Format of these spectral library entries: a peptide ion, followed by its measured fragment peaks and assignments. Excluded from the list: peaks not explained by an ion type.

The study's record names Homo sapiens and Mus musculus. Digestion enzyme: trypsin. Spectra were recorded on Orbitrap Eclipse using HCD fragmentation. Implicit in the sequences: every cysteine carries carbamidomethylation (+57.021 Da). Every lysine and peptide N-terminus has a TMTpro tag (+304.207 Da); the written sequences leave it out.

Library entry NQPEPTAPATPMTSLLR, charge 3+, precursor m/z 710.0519
  [141.102,9] (internal AP-CO)
  [169.097,15] (internal AP)
  [171.113,8] (internal PT-CO)
  [175.119,24] (y1)
  [181.097,29] (internal PT-H2O)
  [199.108,16] (internal PT)
  [227.103,18] (internal PE)
  [252.134,17] (internal PTA-H2O)
  [270.145,12] (internal PTA)
  [305.215,12] (whole tag)
  [419.258,36] (b1)
  [519.321,17] (a2)
  [530.290,6] (b2-NH3)
  [547.316,100] (b2)
  [589.367,8] (y5)
  [720.407,7] (y6)
  [745.416,15] (a4)
  [756.384,5] (b4-NH3)
  [773.411,47] (b4)
  [817.460,47] (y7)
  [918.507,10] (y8)
  [989.544,10] (y9)
  [1086.596,62] (y10)
  [1157.634,7] (y11)
  [1355.733,19] (y13)
  [1356.736,19] (y13 isotope)
Probability: 0.99

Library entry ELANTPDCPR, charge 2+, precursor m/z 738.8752
  [158.092,4] (y1-NH3)
  [175.119,19] (y1)
  [255.145,22] (y2-NH3)
  [272.172,20] (y2)
  [305.215,4] (whole tag)
  [373.118,15] (internal PDC)
  [406.262,7] (a1)
  [414.192,4] (y3-H2O)
  [415.176,12] (y3-NH3)
  [432.203,100] (y3)
  [434.257,24] (b1)
  [547.341,14] (b2)
  [618.378,14] (b3)
  [627.256,19] (y5-NH3)
  [644.282,18] (y5)
  [732.421,18] (b4)
  [745.328,5] (y6)
  [833.468,11] (b5)
  [842.346,6] (y7-NH3)
  [859.372,8] (y7)
  [930.409,13] (y8)
  [1043.493,26] (y9)
  [1045.548,8] (b7)
Probability: 0.99